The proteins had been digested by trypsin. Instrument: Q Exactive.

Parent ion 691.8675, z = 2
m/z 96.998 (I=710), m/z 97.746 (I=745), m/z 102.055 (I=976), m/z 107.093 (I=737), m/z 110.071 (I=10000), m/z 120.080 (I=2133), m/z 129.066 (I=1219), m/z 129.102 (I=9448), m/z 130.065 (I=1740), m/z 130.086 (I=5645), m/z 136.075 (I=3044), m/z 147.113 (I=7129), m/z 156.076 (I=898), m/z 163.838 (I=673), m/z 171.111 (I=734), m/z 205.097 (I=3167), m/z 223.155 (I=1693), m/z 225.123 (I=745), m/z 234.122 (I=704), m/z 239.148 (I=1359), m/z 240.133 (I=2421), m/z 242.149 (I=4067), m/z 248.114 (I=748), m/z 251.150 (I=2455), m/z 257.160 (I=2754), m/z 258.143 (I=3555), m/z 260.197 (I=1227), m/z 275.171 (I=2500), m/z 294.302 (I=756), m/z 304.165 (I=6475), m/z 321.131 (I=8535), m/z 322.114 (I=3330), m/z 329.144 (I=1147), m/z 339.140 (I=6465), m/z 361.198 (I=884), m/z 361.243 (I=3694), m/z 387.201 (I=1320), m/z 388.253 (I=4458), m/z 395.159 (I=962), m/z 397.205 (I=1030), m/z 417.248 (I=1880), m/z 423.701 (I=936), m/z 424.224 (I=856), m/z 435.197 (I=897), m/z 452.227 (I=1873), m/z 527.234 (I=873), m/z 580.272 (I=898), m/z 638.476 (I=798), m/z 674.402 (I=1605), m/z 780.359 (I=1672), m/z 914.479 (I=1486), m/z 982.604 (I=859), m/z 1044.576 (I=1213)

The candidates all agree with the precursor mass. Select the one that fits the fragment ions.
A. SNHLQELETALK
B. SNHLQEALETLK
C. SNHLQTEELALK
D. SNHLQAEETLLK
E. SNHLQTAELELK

The answer is B. Per candidate, the matched b and y ions number 7 for A, 9 for B, 6 for C, 7 for D and 6 for E.

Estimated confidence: 99%
Marked peaks:
- immonium E, 102.055
- immonium H, 110.071
- y1-H2O, 129.102
- y1-NH3, 130.086
- y1, 147.113
- internal HL-CO, 223.155
- internal LQ, 242.149
- internal HL, 251.150
- y2, 260.197
- b3-H2O, 321.131
- b3-NH3, 322.114
- internal QEA, 329.144
- b3, 339.140
- y3, 361.243
- b4-NH3, 435.197
- b4, 452.227
- b5, 580.272
- y6, 674.402
- b7, 780.359
- y8-NH3, 914.479
- y9, 1044.576